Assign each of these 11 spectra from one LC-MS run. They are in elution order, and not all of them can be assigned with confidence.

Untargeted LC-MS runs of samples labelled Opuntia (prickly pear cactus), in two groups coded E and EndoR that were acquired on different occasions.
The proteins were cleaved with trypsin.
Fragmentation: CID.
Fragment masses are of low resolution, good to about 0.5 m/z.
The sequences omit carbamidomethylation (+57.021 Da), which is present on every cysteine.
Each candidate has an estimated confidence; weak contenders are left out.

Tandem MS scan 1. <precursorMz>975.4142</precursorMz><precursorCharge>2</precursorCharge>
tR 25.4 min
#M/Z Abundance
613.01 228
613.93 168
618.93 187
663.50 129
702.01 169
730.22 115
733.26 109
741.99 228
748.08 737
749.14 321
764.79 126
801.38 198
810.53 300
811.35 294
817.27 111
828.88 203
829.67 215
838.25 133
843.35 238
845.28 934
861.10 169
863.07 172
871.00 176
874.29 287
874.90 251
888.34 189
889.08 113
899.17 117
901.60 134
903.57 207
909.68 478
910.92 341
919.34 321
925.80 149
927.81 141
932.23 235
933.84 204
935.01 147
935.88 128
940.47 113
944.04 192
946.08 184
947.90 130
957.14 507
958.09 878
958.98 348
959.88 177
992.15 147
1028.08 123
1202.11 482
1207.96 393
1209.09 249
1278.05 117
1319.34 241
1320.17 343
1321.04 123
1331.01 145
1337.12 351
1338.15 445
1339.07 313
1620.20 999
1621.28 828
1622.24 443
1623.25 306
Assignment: SGGKPADESEEDESRDEL (confidence 99%)
Precursor mass error: +0.2 ppm | Bonds covered: 11 of 17 | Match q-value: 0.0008
Peak labels: 613.01: b7; 618.93: y5; 741.99: b8; 748.08: y6; 749.14: y6 M+1; 810.53: y14^2+; 828.88: b9; 845.28: b16^2+; 863.07: y7; 874.90: y15^2+; 909.68: b17^2+; 958.09: b10; 958.98: b10 M+1; 992.15: y8; 1202.11: b12; 1337.12: y11; 1620.20: y14; 1621.28: y14 M+1

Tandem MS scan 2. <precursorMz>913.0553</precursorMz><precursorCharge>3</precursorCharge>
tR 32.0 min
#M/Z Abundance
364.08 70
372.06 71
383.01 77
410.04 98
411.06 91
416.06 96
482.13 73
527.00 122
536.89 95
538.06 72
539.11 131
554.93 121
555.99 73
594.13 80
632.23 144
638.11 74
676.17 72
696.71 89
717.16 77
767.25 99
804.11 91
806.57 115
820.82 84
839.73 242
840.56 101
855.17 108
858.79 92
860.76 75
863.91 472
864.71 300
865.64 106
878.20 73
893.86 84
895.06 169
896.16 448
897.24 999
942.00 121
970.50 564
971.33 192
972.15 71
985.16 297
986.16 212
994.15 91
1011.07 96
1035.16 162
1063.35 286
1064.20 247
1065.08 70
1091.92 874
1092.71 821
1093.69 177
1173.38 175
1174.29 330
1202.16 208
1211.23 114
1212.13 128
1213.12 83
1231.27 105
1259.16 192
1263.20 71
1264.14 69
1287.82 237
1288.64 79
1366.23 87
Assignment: YGGGGYGGEGGVGGGYEGGSEESSEEPKK (confidence 99%)
Precursor mass error: +0.6 ppm | Bonds covered: 13 of 28 | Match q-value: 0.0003
Peak labels: 364.08: a5; 372.06: y3; 717.16: y6; 820.82: y26^3+; 855.17: b10 or y17-18^2+; 863.91: y17^2+; 893.86: b21-18^2+; 942.00: y19^2+; 970.50: y20^2+; 1011.07: b23^2+; 1035.16: y21^2+; 1063.35: y22^2+; 1091.92: y23^2+; 1173.38: y24^2+; 1202.16: y25^2+; 1259.16: y27^2+; 1287.82: y28^2+

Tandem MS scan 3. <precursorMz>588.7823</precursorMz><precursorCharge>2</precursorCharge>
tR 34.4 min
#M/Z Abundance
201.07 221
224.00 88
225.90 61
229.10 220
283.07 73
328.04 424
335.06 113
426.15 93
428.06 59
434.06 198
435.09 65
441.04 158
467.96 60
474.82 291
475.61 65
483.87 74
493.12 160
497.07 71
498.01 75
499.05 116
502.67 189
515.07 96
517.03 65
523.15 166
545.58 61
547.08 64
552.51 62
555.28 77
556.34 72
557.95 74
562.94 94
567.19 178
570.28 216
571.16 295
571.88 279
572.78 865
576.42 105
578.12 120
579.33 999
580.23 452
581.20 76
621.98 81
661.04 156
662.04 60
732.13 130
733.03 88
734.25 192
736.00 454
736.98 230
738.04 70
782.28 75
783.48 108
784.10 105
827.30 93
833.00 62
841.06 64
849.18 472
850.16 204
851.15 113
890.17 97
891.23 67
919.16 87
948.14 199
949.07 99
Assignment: DLVINECDAK (confidence 99%)
Precursor mass error: +0.7 ppm | Bonds covered: 5 of 9 | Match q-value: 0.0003
Peak labels: 201.07: a2 or y2-17; 229.10: b2; 328.04: b3; 441.04: b4; 493.12: y4; 555.28: b5; 579.33: prec-18^2+; 621.98: y5; 736.00: y6; 736.98: y6 M+1; 849.18: y7; 850.16: y7 M+1; 948.14: y8; 949.07: y8 M+1

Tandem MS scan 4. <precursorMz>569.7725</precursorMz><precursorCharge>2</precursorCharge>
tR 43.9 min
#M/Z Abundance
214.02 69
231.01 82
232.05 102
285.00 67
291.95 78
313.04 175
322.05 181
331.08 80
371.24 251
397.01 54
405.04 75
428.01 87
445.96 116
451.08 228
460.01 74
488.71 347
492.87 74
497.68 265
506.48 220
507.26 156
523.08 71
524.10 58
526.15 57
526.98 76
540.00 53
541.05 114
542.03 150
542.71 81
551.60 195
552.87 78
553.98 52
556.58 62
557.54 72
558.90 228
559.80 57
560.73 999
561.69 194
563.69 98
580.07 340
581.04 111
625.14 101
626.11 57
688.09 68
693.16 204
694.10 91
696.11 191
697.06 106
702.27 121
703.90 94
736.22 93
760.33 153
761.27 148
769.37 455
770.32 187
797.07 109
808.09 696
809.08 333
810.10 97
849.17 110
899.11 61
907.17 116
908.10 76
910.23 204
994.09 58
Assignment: SGSVDLEEFR (confidence 99%)
Precursor mass error: +0.2 ppm | Bonds covered: 8 of 9 | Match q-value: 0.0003
Peak labels: 214.02: b3-18; 232.05: b3; 313.04: b4-18; 322.05: y2; 331.08: b4; 428.01: b5-18; 445.96: b5; 451.08: y3; 488.71: y8-18^2+; 497.68: y8^2+; 526.15: y9^2+; 541.05: b6-18; 560.73: prec-18^2+; 580.07: y4; 581.04: y4 M+1; 688.09: b7; 693.16: y5; 694.10: y5 M+1; 808.09: y6; 809.08: y6 M+1; 907.17: y7; 908.10: y7 M+1

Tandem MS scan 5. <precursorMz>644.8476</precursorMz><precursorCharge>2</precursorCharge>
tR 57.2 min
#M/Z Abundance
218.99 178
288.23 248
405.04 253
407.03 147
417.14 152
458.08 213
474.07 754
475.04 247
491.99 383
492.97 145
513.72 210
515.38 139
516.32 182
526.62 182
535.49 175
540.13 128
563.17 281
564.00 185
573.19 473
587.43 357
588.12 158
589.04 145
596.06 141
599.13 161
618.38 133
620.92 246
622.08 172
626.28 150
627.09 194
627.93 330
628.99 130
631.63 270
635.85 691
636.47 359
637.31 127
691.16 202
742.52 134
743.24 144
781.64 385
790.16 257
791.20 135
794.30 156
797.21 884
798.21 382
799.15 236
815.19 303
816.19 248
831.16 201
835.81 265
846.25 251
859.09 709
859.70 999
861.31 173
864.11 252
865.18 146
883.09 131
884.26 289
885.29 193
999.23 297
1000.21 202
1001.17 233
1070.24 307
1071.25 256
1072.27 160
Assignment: AFADSPIIGEIR (confidence 99%)
Precursor mass error: -1.3 ppm | Bonds covered: 8 of 11 | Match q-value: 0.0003
Peak labels: 218.99: b2; 288.23: y2; 405.04: b4; 417.14: y3; 474.07: y4; 475.04: y4 M+1; 491.99: b5; 492.97: b5 M+1; 587.43: y5; 635.85: prec-18^2+; 636.47: prec-17^2+; 797.21: y7; 798.21: y7 M+1; 815.19: b8; 884.26: y8; 885.29: y8 M+1; 999.23: y9; 1000.21: y9 M+1; 1001.17: b10; 1070.24: y10; 1071.25: y10 M+1

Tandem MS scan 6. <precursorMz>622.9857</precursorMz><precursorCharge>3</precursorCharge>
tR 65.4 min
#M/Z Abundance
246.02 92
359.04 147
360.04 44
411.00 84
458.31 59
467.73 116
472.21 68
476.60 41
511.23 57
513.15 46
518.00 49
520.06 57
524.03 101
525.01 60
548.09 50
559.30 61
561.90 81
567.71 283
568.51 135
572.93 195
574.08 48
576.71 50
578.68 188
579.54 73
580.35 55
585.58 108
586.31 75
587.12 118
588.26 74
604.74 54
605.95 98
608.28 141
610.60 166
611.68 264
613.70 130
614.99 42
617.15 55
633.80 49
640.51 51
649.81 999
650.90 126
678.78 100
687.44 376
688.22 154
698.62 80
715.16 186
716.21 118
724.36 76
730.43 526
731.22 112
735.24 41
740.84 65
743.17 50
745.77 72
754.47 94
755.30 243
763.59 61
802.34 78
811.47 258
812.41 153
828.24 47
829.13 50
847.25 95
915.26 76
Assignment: QQYTLCSASLQDIIAR (confidence 90%)
Precursor mass error: +2.5 ppm | Bonds covered: 9 of 15 | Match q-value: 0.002
Peak labels: 246.02: y2; 359.04: y3; 360.04: y3 M+1; 458.31: y8^2+; 467.73: b8-18^2+; 472.21: y4; 476.60: b8^2+; 520.06: b9^2+; 567.71: b10-18^2+; 576.71: b10^2+; 587.12: y5; 608.28: y11-18^2+; 715.16: y6; 724.36: y13^2+; 811.47: b14^2+; 828.24: y7; 847.25: b15^2+; 915.26: y8

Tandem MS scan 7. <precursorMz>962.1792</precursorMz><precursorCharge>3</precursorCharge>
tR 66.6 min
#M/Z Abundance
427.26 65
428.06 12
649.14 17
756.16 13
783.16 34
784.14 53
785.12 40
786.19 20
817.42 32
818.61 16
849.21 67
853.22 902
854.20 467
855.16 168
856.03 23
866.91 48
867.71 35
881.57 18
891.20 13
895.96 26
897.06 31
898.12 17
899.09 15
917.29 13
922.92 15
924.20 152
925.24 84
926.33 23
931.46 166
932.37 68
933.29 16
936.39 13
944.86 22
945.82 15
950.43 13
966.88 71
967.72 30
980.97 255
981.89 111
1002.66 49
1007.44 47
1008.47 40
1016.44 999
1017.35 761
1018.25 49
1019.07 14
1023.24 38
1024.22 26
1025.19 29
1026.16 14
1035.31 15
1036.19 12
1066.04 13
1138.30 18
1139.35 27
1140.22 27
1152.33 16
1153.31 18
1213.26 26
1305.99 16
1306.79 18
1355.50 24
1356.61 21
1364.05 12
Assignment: AAVAWEPNKPLVIEDVEVAPPQAGEVR (confidence 90%)
Precursor mass error: +0.9 ppm | Bonds covered: 7 of 26 | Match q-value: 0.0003
Peak labels: 817.42: b15^2+; 853.22: y8; 866.91: b16^2+; 924.20: y9; 925.24: y9 M+1; 931.46: b17^2+; 980.97: b18^2+; 1007.44: b19-18^2+; 1016.44: b19^2+; 1213.26: b23^2+; 1355.50: b26^2+

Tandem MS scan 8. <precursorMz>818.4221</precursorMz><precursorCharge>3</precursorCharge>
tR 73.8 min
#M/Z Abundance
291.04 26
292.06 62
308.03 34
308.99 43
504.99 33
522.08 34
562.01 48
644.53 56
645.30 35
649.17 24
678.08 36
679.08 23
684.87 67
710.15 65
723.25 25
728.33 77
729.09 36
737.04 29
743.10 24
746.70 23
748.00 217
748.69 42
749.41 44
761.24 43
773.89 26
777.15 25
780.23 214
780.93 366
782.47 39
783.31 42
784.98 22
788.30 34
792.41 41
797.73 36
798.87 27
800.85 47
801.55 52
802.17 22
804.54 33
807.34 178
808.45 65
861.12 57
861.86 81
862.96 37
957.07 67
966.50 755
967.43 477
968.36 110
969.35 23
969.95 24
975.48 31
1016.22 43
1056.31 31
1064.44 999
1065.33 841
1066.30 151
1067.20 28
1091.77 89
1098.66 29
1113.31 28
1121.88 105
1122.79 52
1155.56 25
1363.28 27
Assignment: NPNPVPIPLVDMNYLVDSDGRK (confidence 90%)
Precursor mass error: +1.0 ppm | Bonds covered: 5 of 21 | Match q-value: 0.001
Peak labels: 861.86: y15^2+; 966.50: y17^2+; 1016.22: y18^2+; 1064.44: y19^2+; 1121.88: y20^2+

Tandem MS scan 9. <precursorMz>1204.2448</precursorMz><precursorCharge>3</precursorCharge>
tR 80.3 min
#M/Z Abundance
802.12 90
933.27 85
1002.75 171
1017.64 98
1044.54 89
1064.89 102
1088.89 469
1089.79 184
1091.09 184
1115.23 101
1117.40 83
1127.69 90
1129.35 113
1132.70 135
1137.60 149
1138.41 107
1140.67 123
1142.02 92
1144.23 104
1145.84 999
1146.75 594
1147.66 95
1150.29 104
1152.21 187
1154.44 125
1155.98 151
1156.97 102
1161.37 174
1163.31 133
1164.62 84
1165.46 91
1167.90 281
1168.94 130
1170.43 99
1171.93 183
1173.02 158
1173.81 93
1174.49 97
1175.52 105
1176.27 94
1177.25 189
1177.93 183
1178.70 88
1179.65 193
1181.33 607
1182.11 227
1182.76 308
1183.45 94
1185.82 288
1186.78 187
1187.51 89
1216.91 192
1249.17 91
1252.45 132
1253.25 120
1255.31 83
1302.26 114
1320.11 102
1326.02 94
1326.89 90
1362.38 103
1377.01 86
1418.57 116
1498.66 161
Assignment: SASTPTACLAM[+15.9949]AAAPDNVNSVLNVIANMQQQNHR (confidence 60%); else anything else (confidence 40%)
Peak labels: 1145.84: y20^2+ or y32-18^3+; 1181.33: y21^2+

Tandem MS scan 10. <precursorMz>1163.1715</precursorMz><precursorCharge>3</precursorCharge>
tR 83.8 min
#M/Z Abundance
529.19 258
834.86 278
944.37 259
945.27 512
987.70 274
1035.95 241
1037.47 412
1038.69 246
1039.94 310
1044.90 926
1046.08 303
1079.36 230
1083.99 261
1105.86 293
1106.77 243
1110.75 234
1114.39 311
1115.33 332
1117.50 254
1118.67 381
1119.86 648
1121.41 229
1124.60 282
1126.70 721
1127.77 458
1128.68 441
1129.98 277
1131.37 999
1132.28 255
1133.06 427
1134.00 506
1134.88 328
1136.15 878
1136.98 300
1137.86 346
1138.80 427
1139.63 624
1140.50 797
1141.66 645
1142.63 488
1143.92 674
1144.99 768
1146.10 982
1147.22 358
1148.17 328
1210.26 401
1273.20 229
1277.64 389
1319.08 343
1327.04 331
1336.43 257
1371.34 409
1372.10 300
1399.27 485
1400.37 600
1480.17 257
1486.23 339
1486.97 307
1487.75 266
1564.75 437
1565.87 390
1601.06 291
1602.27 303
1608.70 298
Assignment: NCEIPHEGPFCDLMWSDPEDIETWAVSPR (confidence 90%)
Precursor mass error: -0.8 ppm | Bonds covered: 8 of 28 | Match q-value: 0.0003
Peak labels: 529.19: y5; 944.37: b15^2+; 945.27: y8; 987.70: b16^2+; 1035.95: b17-18^2+; 1044.90: b17^2+; 1336.43: b22^2+; 1480.17: b24^2+; 1486.23: y25^2+; 1608.70: b27^2+

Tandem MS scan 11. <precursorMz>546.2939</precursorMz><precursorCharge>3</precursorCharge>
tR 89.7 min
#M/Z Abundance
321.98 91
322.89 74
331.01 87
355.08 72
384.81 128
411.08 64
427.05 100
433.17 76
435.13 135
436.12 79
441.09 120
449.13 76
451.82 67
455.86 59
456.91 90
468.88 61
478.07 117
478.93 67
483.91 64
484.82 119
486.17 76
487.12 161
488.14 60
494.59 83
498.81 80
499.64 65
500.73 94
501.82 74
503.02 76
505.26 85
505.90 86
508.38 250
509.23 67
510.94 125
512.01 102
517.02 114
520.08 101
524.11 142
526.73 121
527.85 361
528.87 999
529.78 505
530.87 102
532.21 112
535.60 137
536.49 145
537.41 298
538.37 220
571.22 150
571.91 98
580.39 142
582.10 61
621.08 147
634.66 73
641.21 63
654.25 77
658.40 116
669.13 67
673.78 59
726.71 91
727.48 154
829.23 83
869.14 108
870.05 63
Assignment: ALGIGGLSAEFADIFR (confidence 99%)
Precursor mass error: -1.3 ppm | Bonds covered: 8 of 15 | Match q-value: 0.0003
Peak labels: 321.98: y2; 355.08: b4; 435.13: y3; 484.82: y8^2+; 527.85: y9^2+; 582.10: b7; 621.08: y5; 658.40: b14^2+; 669.13: b8; 726.71: y14^2+; 869.14: b10; 870.05: b10 M+1